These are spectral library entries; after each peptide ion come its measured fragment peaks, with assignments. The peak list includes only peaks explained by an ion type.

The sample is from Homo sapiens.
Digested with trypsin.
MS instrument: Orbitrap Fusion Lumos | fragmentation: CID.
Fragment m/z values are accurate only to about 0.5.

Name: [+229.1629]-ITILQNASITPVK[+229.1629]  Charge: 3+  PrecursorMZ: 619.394
286.74	9	y3(2+)
337.29	8	y4(2+)
376.28	14	y1
377.23	2	y1 M+1
456.90	4	b6(2+)
475.43	4	y2
492.52	26	b7(2+)
526.95	14	b8-18(2+)
535.86	10	b8(2+)
557.41	3	b3
572.36	58	y3
573.38	17	y3 M+1
583.30	47	b9-18(2+)
592.49	14	b9(2+)
613.51	15	prec-18(3+)
633.94	9	b10-18(2+)
643.06	100	b10(2+)
670.50	2	b4
673.36	38	y4
674.40	9	y4 M+1
741.11	13	b12(2+)
786.52	4	y5
798.51	3	b5
873.47	4	y6
874.47	2	y6 M+1
983.54	3	b7
984.57	2	b7 M+1
1052.59	5	b8-18
1070.56	3	b8
1071.58	1	b8 M+1
1183.70	4	b9
1184.69	2	b9 M+1
1284.75	4	b10
1285.67	3	b10 M+1
Estimated probability: 99%

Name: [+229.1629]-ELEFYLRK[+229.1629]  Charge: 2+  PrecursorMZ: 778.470
359.21	21	b1
376.24	38	y1
472.21	11	b2
478.31	19	y5(2+)
532.44	7	y2
599.63	93	y7(2+)
601.36	35	b3
769.96	100	prec-18(2+)
808.65	18	y4
911.46	16	b5
938.61	11	y5-17
955.60	53	y5
956.54	9	y5 M+1
1024.53	16	b6
1084.64	22	y6
1180.64	40	b7
1197.68	30	y7
1198.67	20	y7 M+1
Estimated probability: 99%

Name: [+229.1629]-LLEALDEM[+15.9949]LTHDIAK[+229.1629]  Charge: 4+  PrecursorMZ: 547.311
376.31	61	y1
377.26	13	y1 M+1
406.88	30	y5(2+)
447.31	100	y2
448.30	19	y2 M+1
456.45	3	b2
511.09	13	y11(3+)
513.96	8	y7(2+)
580.84	87	b8(2+)
585.35	9	b3
587.43	11	y8(2+)
651.91	19	y9(2+)
656.37	33	b4
688.02	68	b10(2+)
709.49	62	y10(2+)
756.53	12	b11(2+)
766.08	4	y11(2+)
769.44	10	b5
770.41	5	b5 M+1
813.87	69	b12(2+)
870.68	90	b13(2+)
884.45	3	b6
Estimated probability: 99%

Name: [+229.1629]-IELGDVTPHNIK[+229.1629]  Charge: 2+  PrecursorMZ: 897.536
315.22	4	a1
343.27	7	b1
376.34	21	y1
444.37	3	a2
472.34	30	b2
489.43	12	y2
557.43	5	a3
585.43	13	b3
603.39	21	y3
642.48	9	b4
726.43	5	y11(2+)
740.49	15	y4
757.46	99	b5
758.37	5	b5 M+1
837.54	100	y5
856.47	40	b6
857.54	6	b6 M+1
888.76	28	prec-18(2+)
938.60	23	y6
957.52	62	b7
958.61	3	b7 M+1
1037.66	70	y7
1038.73	6	y7 M+1
1134.61	5	y8-18
1152.60	8	y8
1191.65	16	b9
1209.72	33	y9
1305.71	16	b10
1322.81	23	y10
1418.82	26	b11
1433.88	5	y11-18
1451.85	16	y11
Estimated probability: 99%

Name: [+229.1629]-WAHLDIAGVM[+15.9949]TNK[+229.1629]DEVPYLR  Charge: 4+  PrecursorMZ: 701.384
426.90	27	b5(2+)
483.33	9	b6(2+)
487.27	3	b2
519.00	12	b7(2+)
547.44	8	b8(2+)
624.42	8	b3
625.32	2	b3 M+1
647.40	3	y5
682.08	100	y9(2+)
732.61	7	y10(2+)
776.48	2	y6
806.13	8	y11(2+)
855.59	6	y12(2+)
884.10	25	y13(2+)
891.52	3	y7
919.63	21	y14(2+)
976.08	9	y15(2+)
1033.69	10	y16(2+)
Estimated probability: 99%